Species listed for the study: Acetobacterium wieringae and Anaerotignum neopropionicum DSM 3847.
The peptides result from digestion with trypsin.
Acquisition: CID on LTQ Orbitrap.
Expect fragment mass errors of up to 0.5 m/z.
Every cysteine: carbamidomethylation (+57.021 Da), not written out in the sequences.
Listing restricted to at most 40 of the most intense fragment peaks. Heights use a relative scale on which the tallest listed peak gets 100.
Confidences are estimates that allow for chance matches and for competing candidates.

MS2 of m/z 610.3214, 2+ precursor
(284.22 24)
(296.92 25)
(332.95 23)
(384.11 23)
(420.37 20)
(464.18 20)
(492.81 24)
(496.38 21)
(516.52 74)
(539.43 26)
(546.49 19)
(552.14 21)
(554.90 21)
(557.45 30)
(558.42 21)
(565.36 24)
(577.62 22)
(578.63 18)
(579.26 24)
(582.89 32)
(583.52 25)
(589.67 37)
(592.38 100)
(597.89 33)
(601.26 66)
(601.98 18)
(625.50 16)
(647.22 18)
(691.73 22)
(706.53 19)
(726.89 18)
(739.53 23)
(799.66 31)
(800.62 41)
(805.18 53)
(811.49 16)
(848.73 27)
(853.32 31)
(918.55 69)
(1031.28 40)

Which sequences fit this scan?
STLLNNIMGEK (prob. 99%)

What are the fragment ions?
332.95: y3, 464.18: y4, 516.52: y9^2, 601.26: precursor-H2O^2, 601.98: precursor-NH3^2, 805.18: y7, 918.55: y8, 1031.28: y9

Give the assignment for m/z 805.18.
Ion: y7. m/z: 805.18. Corresponds to the last 7 residues (NNIMGEK), charge 1+.

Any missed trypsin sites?
No missed cleavages.

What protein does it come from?
GTPase Era (era, A0ABY6HBR3, Acetobacterium wieringae), residues 21 to 31; it is shared, with other genes numbering 1.